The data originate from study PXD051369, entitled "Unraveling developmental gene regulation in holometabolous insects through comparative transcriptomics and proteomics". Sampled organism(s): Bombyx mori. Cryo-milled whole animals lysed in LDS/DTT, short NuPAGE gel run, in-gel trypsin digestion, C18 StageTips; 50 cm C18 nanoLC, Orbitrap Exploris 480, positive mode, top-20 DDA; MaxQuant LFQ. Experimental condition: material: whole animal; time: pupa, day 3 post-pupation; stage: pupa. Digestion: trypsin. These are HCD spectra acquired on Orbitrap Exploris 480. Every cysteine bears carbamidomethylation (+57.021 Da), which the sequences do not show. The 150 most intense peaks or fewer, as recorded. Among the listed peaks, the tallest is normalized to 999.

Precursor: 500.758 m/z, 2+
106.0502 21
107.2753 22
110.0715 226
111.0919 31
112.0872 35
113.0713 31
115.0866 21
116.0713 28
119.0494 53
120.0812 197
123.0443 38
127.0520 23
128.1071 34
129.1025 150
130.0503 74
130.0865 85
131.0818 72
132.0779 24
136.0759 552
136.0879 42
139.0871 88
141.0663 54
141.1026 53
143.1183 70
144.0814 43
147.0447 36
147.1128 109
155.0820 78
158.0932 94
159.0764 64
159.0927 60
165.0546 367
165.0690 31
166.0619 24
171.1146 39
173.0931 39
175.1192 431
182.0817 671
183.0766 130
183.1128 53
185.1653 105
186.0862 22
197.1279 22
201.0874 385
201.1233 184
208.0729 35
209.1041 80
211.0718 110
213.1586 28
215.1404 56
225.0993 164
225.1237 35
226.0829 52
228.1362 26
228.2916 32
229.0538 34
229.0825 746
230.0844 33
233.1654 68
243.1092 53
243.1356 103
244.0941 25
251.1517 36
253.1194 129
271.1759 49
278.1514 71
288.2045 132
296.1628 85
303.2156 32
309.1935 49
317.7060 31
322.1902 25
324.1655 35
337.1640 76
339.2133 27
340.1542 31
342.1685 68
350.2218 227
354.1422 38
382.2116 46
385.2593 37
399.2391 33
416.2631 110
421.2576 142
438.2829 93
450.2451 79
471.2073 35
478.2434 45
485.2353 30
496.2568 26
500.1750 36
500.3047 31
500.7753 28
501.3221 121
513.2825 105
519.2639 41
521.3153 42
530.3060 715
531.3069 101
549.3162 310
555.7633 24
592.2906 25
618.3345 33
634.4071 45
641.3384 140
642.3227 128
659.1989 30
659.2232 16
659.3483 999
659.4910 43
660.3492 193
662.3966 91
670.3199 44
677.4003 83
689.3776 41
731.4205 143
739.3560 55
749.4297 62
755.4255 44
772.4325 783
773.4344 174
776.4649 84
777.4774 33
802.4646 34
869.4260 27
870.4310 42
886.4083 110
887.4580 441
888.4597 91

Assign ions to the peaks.
175.1192 → y1 +R
288.2045 → y2 +L
416.2631 → y3 +Q
530.3060 → y4 +N
659.3483 → y5 +E
772.4325 → y6 +L
887.4580 → y7 +D
229.0825 → b2 +[Acetyl]-AD
342.1685 → b3 +L
471.2073 → b4 +E
158.0932 → y1-NH3
271.1759 → y2-NH3
399.2391 → y3-NH3
513.2825 → y4-NH3
641.3384 → y5-H2O
642.3227 → y5-NH3
870.4310 → y7-NH3
211.0718 → b2-H2O
201.0874 → a2
215.1404 → LE-CO internal
225.1237 → LE-H2O internal
226.0829 → EN-H2O internal
243.1092 → NQ internal
243.1356 → LE internal
244.0941 → EN internal
485.2353 → LENQ internal
112.0872 → Imm-R-NH3
230.0844 → b2+i
531.3069 → y4+i
660.3492 → y5+i
773.4344 → y6+i
888.4597 → y7+i

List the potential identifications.
[Acetyl]-ADLENQLR, 85%; none of these, 15%

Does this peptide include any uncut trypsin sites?
No.